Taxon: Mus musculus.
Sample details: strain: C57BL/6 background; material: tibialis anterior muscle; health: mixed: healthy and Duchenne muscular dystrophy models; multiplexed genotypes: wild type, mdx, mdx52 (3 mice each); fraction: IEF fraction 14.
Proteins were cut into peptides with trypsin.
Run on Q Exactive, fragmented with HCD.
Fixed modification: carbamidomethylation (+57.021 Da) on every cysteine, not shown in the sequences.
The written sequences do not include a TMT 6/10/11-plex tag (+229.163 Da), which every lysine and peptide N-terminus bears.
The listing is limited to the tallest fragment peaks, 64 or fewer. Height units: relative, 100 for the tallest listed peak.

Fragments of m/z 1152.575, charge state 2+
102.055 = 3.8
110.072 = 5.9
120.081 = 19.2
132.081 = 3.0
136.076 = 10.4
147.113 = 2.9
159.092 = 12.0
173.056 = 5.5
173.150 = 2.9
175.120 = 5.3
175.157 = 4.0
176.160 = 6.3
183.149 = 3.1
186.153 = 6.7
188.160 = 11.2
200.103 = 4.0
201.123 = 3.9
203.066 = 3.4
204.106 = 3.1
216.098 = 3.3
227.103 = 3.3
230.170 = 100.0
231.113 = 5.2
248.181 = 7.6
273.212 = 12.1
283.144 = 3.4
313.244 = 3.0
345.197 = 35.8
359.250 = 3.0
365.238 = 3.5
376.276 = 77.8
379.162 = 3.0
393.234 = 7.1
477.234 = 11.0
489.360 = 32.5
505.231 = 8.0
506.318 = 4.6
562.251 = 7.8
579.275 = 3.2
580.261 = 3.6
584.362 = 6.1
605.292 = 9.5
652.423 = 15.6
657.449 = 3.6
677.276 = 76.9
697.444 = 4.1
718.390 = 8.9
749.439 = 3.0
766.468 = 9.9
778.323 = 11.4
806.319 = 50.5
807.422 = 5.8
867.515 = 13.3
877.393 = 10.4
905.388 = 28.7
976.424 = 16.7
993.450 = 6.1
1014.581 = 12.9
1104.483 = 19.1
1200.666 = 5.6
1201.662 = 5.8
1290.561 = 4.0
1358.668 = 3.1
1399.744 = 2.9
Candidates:
1. DCGDEVAQWFTNYLK 99%
Chemical formula: C98[13C]8H156N22[15N]2O31S; Theoretical neutral mass: 2303.1298 Da; Explained intensity: 79%; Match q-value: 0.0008; Protein match: Mitochondrial amidoxime reducing component 2 (Mtarc2, Q922Q1); Taxon: Mus musculus; Neutral mass: 2303.135 Da; Stretches of unproven order: none
Interpreted peaks:
intact tag 230.170
y1 376.276
b4 677.276
b5 806.319
b1 345.197
y2 489.360
b6 905.388
immonium F 120.081
b8 1104.483
b7 976.424
y3 652.423
y5 867.515
y6 1014.581
immonium W 159.092
a5 778.323
a2 477.234
immonium Y 136.076
a6 877.393
y4 766.468
b2 505.231
b3 562.251
y7 isotope 1201.662
y7 1200.666
internal-GD 173.056
b9 1290.561
internal-AQ 200.103
immonium E 102.055
internal-TN 216.098
y4-NH3 749.439
internal-TNY 379.162
y1-NH3 359.250